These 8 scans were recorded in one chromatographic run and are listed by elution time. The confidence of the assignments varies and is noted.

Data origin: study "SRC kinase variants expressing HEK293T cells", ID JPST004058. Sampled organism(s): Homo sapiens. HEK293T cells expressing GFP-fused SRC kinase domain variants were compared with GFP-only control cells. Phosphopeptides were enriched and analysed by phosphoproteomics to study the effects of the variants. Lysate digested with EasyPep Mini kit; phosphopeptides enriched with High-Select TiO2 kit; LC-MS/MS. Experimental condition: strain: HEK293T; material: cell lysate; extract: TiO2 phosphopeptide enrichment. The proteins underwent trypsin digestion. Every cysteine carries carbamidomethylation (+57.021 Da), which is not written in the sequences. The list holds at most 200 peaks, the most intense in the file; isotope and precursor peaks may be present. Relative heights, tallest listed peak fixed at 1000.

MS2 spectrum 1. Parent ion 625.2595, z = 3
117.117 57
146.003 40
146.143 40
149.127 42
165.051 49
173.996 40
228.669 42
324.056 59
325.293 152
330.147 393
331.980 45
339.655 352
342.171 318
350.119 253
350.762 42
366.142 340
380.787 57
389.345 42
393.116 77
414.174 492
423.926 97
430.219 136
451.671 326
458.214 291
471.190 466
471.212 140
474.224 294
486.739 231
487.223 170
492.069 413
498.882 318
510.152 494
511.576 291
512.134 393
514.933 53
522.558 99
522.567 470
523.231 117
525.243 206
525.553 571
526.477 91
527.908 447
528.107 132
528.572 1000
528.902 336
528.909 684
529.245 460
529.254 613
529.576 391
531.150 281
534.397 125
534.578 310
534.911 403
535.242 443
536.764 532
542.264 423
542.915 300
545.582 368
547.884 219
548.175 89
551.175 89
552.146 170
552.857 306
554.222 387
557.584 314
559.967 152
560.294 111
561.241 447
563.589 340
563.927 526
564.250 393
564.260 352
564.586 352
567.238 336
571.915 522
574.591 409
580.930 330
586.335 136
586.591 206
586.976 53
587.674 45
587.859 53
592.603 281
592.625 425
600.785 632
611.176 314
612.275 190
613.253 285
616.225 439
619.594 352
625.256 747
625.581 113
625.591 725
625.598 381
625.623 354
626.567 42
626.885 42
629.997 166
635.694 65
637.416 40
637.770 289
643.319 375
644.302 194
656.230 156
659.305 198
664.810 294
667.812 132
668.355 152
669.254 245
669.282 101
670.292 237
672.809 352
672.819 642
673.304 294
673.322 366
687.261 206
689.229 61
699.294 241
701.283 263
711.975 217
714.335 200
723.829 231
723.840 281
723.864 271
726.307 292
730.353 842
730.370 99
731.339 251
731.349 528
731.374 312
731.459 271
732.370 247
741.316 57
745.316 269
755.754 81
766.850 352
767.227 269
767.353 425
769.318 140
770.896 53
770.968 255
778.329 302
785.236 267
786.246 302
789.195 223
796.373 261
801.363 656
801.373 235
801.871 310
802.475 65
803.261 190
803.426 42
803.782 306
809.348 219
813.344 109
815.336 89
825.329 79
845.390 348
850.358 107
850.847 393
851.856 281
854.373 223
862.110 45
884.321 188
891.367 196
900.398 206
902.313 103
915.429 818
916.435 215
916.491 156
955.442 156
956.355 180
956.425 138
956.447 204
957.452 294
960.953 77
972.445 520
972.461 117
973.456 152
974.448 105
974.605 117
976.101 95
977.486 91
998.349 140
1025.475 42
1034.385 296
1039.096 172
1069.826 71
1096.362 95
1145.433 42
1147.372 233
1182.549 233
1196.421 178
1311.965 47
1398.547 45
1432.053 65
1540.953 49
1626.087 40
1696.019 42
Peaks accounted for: 542.264: y5, 643.319: y6 +T, 730.353: y7 +S, 915.429: y9 +GQ, 458.214: y9^2, 972.445: y10 +G, 600.785: y12^2 +EV, 644.302: y13^2 +S, 672.809: y14^2 +G, 766.850: y16^2 +ST, 850.358: y17^2 +S(ph), 567.238: y17^3, 803.261: b8, 902.313: b9 +V, 525.243: y5-17, 955.442: y10-17, 1182.549: y12-18, 714.335: y15-18^2, 801.363: y17-98^2, 324.056: b3-18, 512.134: b5-18, 785.236: b8-18, 884.321: b9-18, 998.349: b11-18, 815.336: b18-98^2, 592.603: precursor-98^3, 619.594: precursor-17^3, 625.256: precursor^3, 625.591: precursor^3 M+1, 767.353: y16^2 M+1, 801.871: y17-98^2 M+1, 916.435: y9 M+1, 973.456: y10 M+1
Interpretation: SSS(ph)STGSEVGGQSTGSNHK (weak, 55%) / S(ph)SSSTGSEVGGQSTGSNHK (very weak, 15%) / SSSS(ph)TGSEVGGQSTGSNHK (very weak, 10%) / SSSST(ph)GSEVGGQSTGSNHK (very weak, 10%)
The doubt is over which residue is modified.
Measured neutral mass: 1872.757 Da

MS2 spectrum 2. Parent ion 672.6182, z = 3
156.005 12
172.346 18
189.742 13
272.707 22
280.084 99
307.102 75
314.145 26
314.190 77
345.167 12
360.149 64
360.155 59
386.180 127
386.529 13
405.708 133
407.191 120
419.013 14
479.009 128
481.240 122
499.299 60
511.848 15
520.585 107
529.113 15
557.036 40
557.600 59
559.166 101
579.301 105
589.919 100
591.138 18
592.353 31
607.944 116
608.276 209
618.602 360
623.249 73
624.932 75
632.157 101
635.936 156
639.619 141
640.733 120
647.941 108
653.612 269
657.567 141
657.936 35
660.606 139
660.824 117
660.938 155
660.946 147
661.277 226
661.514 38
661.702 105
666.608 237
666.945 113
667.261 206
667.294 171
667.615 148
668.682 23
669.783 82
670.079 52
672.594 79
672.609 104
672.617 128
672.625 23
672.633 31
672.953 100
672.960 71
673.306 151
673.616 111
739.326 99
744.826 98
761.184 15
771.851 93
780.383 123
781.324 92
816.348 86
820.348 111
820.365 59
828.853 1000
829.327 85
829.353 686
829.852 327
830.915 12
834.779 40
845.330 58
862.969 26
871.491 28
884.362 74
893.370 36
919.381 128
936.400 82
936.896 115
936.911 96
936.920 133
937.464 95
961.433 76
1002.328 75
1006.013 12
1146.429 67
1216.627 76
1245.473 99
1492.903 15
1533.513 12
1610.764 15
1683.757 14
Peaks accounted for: 1245.473: y10, 623.249: y10^2, 828.853: y14^2, 936.400: y16^2 +SQ, 653.612: y17^3 +S, 360.149: b4, 820.348: y14-17^2, 884.362: y15-17^2, 667.294: b7-17, 666.608: precursor-18^3, 672.617: precursor^3, 666.945: precursor-18^3 M+1, 672.953: precursor^3 M+1, 829.353: y14^2 M+1, 829.852: y14^2 M+2, 936.896: y16^2 M+1
Interpretation: GSSQPNLSTSHSEQEY(ph)GK (weak, 60%)
Measured neutral mass: 2014.833 Da

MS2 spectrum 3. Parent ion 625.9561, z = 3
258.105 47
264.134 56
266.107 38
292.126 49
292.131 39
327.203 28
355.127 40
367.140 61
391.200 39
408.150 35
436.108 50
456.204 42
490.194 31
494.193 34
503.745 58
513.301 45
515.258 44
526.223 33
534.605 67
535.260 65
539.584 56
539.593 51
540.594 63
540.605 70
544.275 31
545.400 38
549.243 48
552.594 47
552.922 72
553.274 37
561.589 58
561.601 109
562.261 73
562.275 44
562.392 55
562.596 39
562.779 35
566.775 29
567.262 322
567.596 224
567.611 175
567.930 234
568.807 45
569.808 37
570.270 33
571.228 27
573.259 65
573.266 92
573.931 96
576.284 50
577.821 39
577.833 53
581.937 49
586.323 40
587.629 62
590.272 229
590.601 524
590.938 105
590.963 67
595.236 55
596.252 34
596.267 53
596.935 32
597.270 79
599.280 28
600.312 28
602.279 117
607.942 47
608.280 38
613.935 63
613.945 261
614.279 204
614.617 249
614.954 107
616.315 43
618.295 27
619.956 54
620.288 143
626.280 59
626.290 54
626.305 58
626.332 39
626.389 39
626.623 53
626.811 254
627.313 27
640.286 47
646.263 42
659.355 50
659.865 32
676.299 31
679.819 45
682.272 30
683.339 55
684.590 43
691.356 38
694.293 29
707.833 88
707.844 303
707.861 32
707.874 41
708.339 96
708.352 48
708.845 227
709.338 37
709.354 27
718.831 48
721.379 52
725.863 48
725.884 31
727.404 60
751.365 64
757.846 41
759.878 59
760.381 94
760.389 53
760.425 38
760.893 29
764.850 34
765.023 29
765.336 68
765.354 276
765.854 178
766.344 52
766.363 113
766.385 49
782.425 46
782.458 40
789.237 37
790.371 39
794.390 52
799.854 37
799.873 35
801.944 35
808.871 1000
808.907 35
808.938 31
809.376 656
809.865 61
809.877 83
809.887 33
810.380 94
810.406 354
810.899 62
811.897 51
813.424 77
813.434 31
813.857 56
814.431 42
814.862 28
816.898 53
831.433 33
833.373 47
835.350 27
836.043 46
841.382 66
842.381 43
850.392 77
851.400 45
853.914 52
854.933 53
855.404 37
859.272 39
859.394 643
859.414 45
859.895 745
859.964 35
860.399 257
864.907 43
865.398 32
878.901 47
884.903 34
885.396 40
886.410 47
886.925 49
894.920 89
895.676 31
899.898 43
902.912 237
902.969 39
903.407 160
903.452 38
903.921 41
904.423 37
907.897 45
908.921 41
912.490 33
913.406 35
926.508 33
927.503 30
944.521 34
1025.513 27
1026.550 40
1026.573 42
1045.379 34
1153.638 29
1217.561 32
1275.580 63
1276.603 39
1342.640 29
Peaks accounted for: 456.204: y7^2, 562.275: y9^2 +VI, 707.844: y11^2 +YQ, 765.354: y12^2 +D, 808.871: y13^2 +S, 539.584: y13^3, 859.394: y14^2 +T, 573.266: y14^3, 902.912: y15^2 +S, 602.279: y15^3, 327.203: y3-98, 408.150: y3-17, 813.424: y7-98, 926.508: y8-98, 503.745: y8-18^2, 553.274: y9-18^2, 1153.638: y10-98, 759.878: y13-98^2, 799.873: y13-18^2, 810.406: y14-98^2, 850.392: y14-18^2, 853.914: y15-98^2, 835.350: b8-17, 619.956: precursor-18^3, 391.200: internal-YQV, 562.779: y9^2 M+1, 708.339: y11^2 M+1, 760.381: y13-98^2 M+1, 765.854: y12^2 M+1, 809.376: y13^2 M+1, 809.877: y13^2 M+2, 810.380: y13^2 M+3, 814.431: y7-98 M+1, 859.895: y14^2 M+1, 860.399: y14^2 M+2, 903.407: y15^2 M+1, 927.503: y8-98 M+1
Interpretation: ASTSDYQVISDRQT(ph)PK (weak, 55%) / ASTSDYQVIS(ph)DRQTPK (very weak, 35%)
The doubt is over which residue is modified.
Measured neutral mass: 1874.846 Da

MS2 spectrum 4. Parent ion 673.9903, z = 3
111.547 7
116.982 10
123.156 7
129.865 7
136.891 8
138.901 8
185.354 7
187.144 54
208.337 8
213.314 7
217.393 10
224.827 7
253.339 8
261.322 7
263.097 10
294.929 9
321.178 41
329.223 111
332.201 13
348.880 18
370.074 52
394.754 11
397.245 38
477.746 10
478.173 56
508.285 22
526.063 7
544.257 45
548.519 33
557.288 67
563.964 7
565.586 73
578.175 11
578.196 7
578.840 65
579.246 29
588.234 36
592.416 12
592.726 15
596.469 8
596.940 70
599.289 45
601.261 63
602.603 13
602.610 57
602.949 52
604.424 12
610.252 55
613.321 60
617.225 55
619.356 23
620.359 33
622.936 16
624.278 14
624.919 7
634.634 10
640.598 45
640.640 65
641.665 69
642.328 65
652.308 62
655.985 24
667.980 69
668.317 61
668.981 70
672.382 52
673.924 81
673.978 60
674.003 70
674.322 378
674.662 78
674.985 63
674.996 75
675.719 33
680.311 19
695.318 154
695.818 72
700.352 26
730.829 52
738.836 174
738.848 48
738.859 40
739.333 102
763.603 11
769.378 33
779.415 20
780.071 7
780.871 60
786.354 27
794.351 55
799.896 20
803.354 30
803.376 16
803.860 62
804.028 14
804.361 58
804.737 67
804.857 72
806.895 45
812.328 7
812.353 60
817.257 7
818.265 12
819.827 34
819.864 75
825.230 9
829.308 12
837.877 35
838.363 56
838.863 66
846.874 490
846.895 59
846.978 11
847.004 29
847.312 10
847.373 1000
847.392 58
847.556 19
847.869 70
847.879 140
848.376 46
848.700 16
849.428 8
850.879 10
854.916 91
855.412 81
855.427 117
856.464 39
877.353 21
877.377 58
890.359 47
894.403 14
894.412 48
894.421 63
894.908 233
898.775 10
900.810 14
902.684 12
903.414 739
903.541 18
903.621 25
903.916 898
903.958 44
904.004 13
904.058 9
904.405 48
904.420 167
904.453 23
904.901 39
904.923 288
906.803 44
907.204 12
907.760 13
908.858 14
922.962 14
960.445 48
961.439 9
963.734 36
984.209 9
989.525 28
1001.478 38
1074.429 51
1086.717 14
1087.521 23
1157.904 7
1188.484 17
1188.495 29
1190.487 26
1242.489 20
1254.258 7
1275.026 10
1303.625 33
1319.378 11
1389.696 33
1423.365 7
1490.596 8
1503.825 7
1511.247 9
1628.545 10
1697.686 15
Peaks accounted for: 321.178: y3 +SSK, 601.261: y5 +S(ph)L, 544.257: y10^2, 695.318: y13^2 +SSQ, 738.836: y14^2 +S, 803.354: y15^2 +E, 846.874: y16^2 +S, 903.414: y17^2 +L, 602.610: y17^3, 989.525: y10-98, 794.351: y15-18^2, 838.363: y16-17^2, 894.403: y17-18^2, 894.908: y17-17^2, 397.245: b4-18, 613.321: b6-18, 700.352: b7-18, 187.144: a2, 667.980: precursor-18^3, 602.949: y17^3 M+1, 668.317: precursor-18^3 M+1, 695.818: y13^2 M+1, 739.333: y14^2 M+1, 838.863: y16-17^2 M+1, 903.916: y17^2 M+1
Interpretation: TLLSESSSQSSKSPS(ph)LSSK (weak, 55%) / TLLSESSSQSSKS(ph)PSLSSK (very weak, 20%) / TLLSESSSQSSKSPSLS(ph)SK (very weak, 5%)
The doubt is over which residue is modified.
Measured neutral mass: 2018.949 Da

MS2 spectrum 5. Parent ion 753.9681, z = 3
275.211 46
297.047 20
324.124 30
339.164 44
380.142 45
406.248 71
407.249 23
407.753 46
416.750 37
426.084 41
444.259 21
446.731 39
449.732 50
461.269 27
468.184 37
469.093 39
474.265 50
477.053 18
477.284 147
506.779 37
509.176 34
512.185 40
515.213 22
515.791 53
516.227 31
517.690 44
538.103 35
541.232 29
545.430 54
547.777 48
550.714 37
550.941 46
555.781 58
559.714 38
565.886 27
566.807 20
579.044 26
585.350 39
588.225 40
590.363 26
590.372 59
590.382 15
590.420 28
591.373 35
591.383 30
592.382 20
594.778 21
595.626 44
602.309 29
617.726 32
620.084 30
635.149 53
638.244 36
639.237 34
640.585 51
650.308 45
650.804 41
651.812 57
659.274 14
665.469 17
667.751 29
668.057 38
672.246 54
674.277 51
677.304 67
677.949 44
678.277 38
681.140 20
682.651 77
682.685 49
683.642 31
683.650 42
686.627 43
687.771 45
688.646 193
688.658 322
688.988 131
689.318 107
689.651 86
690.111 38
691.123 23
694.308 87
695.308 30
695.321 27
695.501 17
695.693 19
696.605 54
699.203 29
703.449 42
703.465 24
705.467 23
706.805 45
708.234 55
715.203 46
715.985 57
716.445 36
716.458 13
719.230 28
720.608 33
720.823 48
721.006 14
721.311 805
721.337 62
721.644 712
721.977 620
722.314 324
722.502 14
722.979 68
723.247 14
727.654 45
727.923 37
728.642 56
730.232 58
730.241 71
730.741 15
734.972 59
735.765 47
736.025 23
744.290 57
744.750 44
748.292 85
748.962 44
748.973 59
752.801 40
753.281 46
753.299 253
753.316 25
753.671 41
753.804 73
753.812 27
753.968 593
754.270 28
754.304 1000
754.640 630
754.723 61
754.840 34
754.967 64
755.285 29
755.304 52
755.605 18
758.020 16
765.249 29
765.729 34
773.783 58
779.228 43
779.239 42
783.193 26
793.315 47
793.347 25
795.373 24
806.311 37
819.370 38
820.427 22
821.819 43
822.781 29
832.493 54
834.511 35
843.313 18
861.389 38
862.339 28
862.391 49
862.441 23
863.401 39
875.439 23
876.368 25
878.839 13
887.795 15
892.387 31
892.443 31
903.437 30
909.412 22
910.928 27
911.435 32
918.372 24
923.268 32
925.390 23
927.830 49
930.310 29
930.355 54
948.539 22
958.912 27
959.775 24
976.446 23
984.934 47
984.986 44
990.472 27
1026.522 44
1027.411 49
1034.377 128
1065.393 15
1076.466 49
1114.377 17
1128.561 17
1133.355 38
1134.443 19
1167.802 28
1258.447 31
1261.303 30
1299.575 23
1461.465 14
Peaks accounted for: 275.211: y2 +KK, 406.248: y3 +M, 477.284: y4 +A, 590.372: y5 +I, 703.449: y6 +I, 832.493: y7 +E, 416.750: y7^2, 474.265: y8^2 +D, 1128.561: y9 +T(ph), 515.213: b4, 793.315: b6 +YD, 509.176: b8^2 +S(ph)G, 779.228: b12^2, 927.830: b15^2 +IIA, 407.753: y7-18^2, 515.791: y9-98^2, 862.339: b7-98, 1034.377: b9-98, 517.690: b9-98^2, 730.232: b12-98^2, 843.313: b14-98^2, 878.839: b15-98^2, 721.311: precursor-98^3, 748.292: precursor-17^3, 753.968: precursor^3, 407.249: y3 M+1, 591.373: y5 M+1, 592.382: y5 M+2, 721.644: precursor-98^3 M+1, 721.977: precursor-98^3 M+2, 722.314: precursor-98^3 M+3, 754.304: precursor^3 M+1, 754.640: precursor^3 M+2
Interpretation: NDREYDS(ph)GDT(ph)DEIIAMKK (strong, 90%) / NDREY(ph)DS(ph)GDTDEIIAMKK (very weak, 5%)
The doubt is over which residue is modified.
Chemical formula: C86H140N24O41P2S | Explained intensity: 46% | Measured neutral mass: 2258.882 Da

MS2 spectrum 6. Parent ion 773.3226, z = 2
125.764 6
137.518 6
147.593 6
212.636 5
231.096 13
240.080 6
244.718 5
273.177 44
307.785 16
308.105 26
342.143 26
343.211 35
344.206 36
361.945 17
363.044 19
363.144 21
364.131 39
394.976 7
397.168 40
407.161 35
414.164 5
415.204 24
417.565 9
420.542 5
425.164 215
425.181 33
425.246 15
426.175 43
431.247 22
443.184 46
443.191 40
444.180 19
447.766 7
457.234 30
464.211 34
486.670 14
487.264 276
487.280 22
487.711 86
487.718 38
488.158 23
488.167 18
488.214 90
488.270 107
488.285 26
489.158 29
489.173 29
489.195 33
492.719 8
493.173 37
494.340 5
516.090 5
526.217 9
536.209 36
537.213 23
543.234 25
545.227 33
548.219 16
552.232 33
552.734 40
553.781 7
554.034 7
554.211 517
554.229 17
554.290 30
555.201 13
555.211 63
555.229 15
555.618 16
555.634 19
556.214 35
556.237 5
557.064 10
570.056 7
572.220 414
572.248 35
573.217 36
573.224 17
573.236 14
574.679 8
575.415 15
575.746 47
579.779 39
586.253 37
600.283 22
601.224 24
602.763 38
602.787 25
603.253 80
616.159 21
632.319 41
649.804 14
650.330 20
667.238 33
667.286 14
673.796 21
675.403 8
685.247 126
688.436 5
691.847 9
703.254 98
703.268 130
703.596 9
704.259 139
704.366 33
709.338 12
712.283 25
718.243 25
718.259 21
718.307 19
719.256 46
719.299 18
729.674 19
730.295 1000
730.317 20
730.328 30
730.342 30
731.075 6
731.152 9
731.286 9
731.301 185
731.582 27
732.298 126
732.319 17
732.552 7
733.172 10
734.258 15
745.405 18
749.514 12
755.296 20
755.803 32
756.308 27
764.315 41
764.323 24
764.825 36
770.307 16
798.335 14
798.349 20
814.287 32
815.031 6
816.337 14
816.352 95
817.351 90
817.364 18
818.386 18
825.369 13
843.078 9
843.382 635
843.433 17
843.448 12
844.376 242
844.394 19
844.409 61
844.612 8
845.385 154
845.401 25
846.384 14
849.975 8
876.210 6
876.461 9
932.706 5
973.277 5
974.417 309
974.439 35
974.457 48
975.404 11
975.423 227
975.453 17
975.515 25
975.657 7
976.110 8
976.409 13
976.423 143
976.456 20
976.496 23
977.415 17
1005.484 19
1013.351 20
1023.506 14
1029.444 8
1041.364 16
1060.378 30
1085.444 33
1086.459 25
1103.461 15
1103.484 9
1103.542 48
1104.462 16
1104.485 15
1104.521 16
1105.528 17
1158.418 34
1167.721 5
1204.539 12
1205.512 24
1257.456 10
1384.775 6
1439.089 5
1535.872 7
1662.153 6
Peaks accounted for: 343.211: y3 +APR, 487.264: y5 +GS, 730.295: y6 +Y(ph), 843.382: y7 +L, 974.417: y8 +M, 487.711: y8^2, 1103.461: y9 +E, 552.232: y9^2, 602.763: y10^2 +T, 667.286: y11^2 +E, 443.184: b4, 572.220: b5 +E, 703.254: b6 +M, 816.352: b7 +L, 712.283: y6-18, 825.369: y7-18, 1085.444: y9-18, 543.234: y9-18^2, 425.164: b4-18, 554.211: b5-18, 555.201: b5-17, 685.247: b6-18, 798.349: b7-18, 1041.364: b8-18, 1257.456: b11-17, 764.315: precursor-18^2, 488.167: internal-MLY(ph), 552.734: y9^2 M+1, 573.224: b5 M+1, 817.351: b7 M+1, 1104.462: y9 M+1
Interpretation: (pyro)-QTETEMLY(ph)GSAPR (strong, 95%)
Chemical formula: C62H97N16O26PS | Explained intensity: 47% | Measured neutral mass: 1544.631 Da

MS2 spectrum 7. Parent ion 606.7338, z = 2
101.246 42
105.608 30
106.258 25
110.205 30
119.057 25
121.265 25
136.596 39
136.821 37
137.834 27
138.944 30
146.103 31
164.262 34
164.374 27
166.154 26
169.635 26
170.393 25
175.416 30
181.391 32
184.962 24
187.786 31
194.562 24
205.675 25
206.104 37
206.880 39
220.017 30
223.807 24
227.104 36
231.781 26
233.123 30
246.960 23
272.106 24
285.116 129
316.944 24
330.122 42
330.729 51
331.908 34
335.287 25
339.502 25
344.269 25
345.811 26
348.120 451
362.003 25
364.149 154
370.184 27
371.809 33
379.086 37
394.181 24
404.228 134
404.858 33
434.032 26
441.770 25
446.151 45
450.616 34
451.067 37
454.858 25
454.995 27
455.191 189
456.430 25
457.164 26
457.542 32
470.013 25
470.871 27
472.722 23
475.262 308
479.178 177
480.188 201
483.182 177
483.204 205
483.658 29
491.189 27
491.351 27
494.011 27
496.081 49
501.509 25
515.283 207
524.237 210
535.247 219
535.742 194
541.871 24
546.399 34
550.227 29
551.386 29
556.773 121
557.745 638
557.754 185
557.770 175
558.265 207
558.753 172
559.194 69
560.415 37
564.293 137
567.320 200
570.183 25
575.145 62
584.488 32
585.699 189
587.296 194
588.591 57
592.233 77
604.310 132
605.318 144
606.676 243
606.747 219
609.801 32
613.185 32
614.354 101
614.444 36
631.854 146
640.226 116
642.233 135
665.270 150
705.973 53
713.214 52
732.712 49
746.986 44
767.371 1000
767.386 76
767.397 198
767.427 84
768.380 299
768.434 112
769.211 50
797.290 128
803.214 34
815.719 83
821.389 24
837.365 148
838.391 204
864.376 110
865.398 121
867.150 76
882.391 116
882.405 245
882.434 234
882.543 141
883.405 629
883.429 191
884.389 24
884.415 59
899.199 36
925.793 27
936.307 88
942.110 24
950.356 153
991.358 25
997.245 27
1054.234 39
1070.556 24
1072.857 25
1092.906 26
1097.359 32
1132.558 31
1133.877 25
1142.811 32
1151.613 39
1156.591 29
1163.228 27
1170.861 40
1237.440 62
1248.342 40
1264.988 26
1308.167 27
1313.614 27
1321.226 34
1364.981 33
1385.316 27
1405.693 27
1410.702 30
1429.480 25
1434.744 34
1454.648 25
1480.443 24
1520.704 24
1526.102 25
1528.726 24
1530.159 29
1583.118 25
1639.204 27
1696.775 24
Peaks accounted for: 404.228: y3 +WAK, 475.262: y4 +A, 604.310: y5 +E, 767.371: y6 +Y, 882.405: y7 +D, 864.376: y7-18, 348.120: b3-98, 640.226: b5-98, 557.745: precursor-98^2, 364.149: internal-YEA, 479.178: internal-DYEA, 550.227: internal-YEAW
Interpretation: S(ph)YDYEAWAK (very strong, 99%)
Chemical formula: C53H70N11O20P | Explained intensity: 23% | Measured neutral mass: 1211.453 Da

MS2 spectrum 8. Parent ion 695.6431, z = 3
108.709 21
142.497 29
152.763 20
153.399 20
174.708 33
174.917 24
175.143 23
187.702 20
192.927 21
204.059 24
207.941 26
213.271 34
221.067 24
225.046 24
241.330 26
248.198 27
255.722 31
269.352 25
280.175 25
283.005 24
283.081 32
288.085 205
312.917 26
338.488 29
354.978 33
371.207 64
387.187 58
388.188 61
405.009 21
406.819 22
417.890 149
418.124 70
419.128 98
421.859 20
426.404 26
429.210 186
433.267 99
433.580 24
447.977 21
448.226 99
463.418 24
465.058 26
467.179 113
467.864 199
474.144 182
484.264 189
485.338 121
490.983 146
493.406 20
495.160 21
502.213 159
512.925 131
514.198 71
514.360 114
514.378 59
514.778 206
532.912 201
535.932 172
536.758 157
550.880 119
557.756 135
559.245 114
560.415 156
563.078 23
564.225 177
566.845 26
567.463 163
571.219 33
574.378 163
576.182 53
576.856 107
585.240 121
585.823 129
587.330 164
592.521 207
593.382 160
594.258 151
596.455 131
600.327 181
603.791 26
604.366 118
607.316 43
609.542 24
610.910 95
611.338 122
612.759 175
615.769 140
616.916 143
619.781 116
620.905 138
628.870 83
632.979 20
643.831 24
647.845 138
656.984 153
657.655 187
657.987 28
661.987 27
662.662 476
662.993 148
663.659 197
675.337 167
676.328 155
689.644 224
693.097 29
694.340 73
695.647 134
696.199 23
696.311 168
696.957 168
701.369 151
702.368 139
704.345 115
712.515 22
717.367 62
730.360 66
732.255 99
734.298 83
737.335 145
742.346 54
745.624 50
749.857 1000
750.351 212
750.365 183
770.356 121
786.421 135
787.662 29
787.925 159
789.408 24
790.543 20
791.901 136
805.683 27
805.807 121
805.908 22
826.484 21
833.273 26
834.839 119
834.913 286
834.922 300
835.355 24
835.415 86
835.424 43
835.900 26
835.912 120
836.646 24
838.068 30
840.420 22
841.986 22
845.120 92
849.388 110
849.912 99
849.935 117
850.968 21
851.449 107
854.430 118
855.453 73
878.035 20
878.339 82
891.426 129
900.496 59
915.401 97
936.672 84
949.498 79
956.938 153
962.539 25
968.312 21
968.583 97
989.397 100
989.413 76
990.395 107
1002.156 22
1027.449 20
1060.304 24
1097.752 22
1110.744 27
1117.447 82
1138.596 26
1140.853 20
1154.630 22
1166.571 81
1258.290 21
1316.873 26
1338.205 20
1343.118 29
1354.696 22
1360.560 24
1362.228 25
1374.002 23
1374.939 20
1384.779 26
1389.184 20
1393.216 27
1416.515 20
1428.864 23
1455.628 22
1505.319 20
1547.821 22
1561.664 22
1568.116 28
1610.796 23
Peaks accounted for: 619.781: y11^2, 676.328: y12^2 +I, 749.857: y13^2 +F, 834.913: y15^2 +GI, 956.938: y17^2 +DE, 288.085: b3 +GDD, 474.144: b5 +EG, 734.298: b7 +IF, 878.339: y8-18, 536.758: b10-18^2, 835.900: b16-98^2, 689.644: precursor-18^3, 695.647: precursor^3, 750.365: y13^2 M+1, 835.415: y15^2 M+1, 835.912: y15^2 M+2
Interpretation: GDDEGIFISRVS(ph)EEGPAAR (moderate, 75%) / GDDEGIFIS(ph)RVSEEGPAAR (very weak, 15%)
The doubt is over which residue is modified.
Measured neutral mass: 2083.907 Da